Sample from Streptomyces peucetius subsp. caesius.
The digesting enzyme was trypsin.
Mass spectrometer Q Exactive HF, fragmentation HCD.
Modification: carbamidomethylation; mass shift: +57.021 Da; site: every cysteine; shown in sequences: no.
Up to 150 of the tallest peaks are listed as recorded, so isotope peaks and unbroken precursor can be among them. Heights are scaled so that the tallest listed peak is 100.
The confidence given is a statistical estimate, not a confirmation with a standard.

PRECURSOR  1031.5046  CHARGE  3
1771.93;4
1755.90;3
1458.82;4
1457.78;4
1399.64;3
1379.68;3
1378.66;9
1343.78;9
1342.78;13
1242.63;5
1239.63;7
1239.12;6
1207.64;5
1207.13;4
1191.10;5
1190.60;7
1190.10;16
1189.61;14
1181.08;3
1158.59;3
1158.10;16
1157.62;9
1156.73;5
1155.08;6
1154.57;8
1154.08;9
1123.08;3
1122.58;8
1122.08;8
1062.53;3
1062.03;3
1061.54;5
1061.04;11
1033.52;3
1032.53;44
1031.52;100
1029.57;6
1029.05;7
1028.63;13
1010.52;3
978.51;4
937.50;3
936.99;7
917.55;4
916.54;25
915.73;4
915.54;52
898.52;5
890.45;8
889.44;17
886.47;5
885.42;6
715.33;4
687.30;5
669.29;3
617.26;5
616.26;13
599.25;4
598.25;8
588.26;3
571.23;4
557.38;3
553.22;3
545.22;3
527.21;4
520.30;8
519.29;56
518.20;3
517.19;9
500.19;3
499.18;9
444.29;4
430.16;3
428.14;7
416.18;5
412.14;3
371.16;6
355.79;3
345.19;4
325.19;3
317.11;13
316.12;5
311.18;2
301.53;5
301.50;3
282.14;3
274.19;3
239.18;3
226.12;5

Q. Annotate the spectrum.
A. y2 +VR = 274.19, y4 +AV = 444.29, y5 +L = 557.38, y8 +PFN = 915.54, y9 +L = 1028.63, y10 +K = 1156.73, y12 +GE = 1342.78, y13 +D = 1457.78, y16 +GEQ = 1771.93, y16²⁺ = 886.47, y17²⁺ +T = 936.99, y18²⁺ +M(+15.99) = 1010.52, y19²⁺ +T = 1061.04, y20²⁺ +W = 1154.08, y21²⁺ +A = 1189.61, y22²⁺ +V = 1239.12, b5 = 416.18, b6 +E = 545.22, b7 +A = 616.26, b8 +V = 715.33, y8-NH3 = 898.52, y18-CH4SO²⁺ = 978.51, y20-CH4SO²⁺ = 1122.08, y21-NH3²⁺ = 1181.08, y22-CH4SO²⁺ = 1207.13, b3-H2O = 226.12, b6-H2O = 527.21, b7-H2O = 598.25, a7 = 588.26, internal-DEA = 316.12, internal-SGGD = 317.11, internal-GEQD = 430.16, b7-H2O 13C = 599.25, b7 13C = 617.26, y8 13C = 916.54, y8 13C2 = 917.55, y17²⁺ 13C = 937.50, y19²⁺ 13C = 1061.54, y20-CH4SO²⁺ 13C = 1122.58, y20-CH4SO²⁺ 13C2 = 1123.08, y20²⁺ 13C = 1154.57, y20²⁺ 13C2 = 1155.08, y21²⁺ 13C = 1190.10, y21²⁺ 13C2 = 1190.60, y21²⁺ 13C3 = 1191.10, y22-CH4SO²⁺ 13C = 1207.64, y22²⁺ 13C = 1239.63, y12 13C = 1343.78

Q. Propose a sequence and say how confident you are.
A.
#1 VSGGDEAVAWTM(+15.99)TGEQDGEKLPFNLAVVR (prob. 99%)